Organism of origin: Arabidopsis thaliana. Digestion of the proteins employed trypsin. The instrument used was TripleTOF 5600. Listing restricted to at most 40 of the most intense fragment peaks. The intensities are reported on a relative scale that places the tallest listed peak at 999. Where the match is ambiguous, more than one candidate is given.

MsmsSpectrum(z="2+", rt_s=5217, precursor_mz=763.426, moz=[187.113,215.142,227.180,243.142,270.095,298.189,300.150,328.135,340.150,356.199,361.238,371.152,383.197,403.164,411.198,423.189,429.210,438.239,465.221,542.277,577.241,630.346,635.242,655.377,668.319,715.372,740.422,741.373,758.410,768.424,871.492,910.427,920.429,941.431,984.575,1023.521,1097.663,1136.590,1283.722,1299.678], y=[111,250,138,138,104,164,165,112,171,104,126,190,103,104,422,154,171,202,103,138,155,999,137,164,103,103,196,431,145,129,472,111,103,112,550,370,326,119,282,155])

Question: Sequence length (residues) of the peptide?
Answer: 14 amino acid residues.

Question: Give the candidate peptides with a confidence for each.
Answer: EIDALLIQPGDTLK
ID confidence: very high, 99%
Could also be: none close

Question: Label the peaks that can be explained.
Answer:
ion	m/z
y(6)	630.346
y(7)	758.410
y(8)	871.492
y(9)	984.575
y(10)	1097.663
y(12)	1283.722
b(5)	542.277
b(6)	655.377
y(7)-NH3	741.373
b(3)-H2O	340.150
a(2)	215.142

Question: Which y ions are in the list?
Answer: y6, y7, y8, y9, y10 and y12.

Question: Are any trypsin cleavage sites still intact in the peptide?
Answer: No missed cleavages.